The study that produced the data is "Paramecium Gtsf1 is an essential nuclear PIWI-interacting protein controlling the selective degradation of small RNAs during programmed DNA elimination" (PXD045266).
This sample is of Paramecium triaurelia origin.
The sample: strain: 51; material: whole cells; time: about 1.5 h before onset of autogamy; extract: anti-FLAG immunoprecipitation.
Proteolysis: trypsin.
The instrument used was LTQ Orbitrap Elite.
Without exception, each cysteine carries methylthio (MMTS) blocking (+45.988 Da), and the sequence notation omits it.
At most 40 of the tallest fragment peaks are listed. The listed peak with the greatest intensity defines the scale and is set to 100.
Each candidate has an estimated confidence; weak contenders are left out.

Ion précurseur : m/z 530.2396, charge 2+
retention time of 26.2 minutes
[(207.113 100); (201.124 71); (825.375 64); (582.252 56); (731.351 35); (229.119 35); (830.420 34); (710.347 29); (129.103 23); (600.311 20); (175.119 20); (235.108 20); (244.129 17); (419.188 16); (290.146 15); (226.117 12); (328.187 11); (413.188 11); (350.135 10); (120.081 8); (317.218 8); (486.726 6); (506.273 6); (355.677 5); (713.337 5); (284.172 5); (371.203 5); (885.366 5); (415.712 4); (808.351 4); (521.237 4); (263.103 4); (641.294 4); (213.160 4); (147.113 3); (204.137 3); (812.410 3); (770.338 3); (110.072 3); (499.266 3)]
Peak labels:
mz,ion
175.119,y1
290.146,y2
419.188,y3
582.252,y4
710.347,y5
355.677,y5^2
825.375,y6
413.188,y6^2
486.726,y7^2
235.108,b2
350.135,b3
641.294,b5
770.338,b6
885.366,b7
808.351,y6-17
207.113,a2
521.237,precursor-18^2
244.129,int. DK
263.103,int. FD
120.081,immonium F
Best match: SFDKYEDR, 99%
Mods: none
Matched intensity: 58%
Cleavages seen: 7 of 7
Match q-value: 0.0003
Order taken from the database: none